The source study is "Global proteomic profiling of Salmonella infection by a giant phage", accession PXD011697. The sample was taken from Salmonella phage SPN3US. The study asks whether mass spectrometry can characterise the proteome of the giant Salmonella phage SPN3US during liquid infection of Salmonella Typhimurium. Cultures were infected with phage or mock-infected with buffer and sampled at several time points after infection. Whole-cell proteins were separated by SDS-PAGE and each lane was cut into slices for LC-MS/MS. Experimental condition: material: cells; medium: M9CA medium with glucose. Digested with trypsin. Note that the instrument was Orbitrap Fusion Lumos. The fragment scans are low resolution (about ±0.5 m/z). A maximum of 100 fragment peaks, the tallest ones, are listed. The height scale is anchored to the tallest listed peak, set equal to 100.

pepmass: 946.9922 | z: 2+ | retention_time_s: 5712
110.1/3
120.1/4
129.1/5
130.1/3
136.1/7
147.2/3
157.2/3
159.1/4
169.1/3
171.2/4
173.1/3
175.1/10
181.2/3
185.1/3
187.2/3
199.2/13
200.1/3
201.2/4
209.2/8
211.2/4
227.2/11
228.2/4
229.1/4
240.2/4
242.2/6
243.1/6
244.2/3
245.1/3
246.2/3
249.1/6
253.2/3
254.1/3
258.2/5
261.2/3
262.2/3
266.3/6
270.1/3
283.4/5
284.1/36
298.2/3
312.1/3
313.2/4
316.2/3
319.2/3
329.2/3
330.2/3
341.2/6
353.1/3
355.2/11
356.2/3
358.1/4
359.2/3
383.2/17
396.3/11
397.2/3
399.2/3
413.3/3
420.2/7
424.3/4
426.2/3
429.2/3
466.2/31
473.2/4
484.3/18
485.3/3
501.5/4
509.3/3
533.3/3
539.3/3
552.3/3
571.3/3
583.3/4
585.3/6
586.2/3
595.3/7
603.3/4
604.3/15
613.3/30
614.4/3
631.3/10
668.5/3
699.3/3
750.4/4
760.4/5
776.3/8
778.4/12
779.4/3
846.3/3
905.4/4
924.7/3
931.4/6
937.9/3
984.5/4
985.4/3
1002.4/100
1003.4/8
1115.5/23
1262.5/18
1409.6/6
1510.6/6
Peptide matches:
1. [+42.0106]-ALGVTFFLPEGDAISASR, 90%
PTMs: acetylation on the N-terminus; Elemental formula: C86H133N21O27; Precursor error: +1.0 ppm
Fragment annotation:
m/z 175.1: y1
m/z 262.2: y2
m/z 420.2: y4
m/z 533.3: y5
m/z 604.3: y6
m/z 776.3: y8
m/z 905.4: y9
m/z 1002.4: y10
m/z 1115.5: y11
m/z 1262.5: y12
m/z 1409.6: y13
m/z 1510.6: y14
m/z 227.2: b2
m/z 284.1: b3
m/z 383.2: b4
m/z 484.3: b5
m/z 631.3: b6
m/z 778.4: b7
m/z 316.2: y3-NH3
m/z 209.2: b2-H2O
m/z 466.2: b5-H2O
m/z 613.3: b6-H2O
m/z 760.4: b7-H2O
m/z 199.2: a2
m/z 355.2: a4
m/z 603.3: a6
m/z 750.4: a7
m/z 120.1: immonium F
m/z 485.3: b5 13C
m/z 614.4: b6-H2O 13C
m/z 779.4: b7 13C
m/z 1003.4: y10 13C